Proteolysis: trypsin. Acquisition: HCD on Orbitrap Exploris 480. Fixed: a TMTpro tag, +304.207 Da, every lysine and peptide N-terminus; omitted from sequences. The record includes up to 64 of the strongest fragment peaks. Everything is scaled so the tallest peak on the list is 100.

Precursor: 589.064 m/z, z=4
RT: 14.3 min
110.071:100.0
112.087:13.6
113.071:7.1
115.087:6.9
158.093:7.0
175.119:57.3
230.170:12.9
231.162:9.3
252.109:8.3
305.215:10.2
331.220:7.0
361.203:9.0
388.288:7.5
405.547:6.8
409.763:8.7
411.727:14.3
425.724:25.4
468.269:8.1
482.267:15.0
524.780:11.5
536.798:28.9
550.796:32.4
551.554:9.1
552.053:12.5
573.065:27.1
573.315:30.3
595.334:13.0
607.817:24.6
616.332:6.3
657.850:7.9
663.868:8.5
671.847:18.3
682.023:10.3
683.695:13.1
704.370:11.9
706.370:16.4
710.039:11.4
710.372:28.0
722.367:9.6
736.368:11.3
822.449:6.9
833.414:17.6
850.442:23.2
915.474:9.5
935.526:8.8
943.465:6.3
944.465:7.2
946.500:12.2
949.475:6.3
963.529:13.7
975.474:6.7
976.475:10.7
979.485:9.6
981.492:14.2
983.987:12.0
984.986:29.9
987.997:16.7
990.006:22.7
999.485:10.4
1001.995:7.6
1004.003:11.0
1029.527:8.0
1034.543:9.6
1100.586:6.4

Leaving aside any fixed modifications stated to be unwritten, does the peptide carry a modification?
Yes, it is modified: oxidation on M10.

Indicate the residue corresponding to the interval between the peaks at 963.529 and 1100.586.
The separation is 137.057, consistent with histidine (H) at residue mass 137.059.

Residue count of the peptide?
Length: 13 residues.

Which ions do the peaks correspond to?
y1 +R: 175.119
b1++ +R: 231.162
b3++ +ME: 361.203
b4 +E: 850.442
b4++: 425.724
b5 +L: 963.529
b5++: 482.267
b6 +H: 1100.586
b6++: 550.796
b7++ +N: 607.817
b7+++: 405.547
b8++ +Q: 671.847
b9++ +E: 736.368
y1-NH3: 158.093
b3-NH3: 704.370
b4-NH3: 833.414
b5-NH3: 946.500
a4: 822.449
a5: 935.526
parent-CH4SO++++: 573.065
int HN: 252.109
imm(H): 110.071
imm(R-NH3): 112.087
tag ion: 305.215
parent-CH4SO++++ M+1: 573.315

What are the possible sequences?
RMEELHNQEM(ox)QKR
Probability: 0.99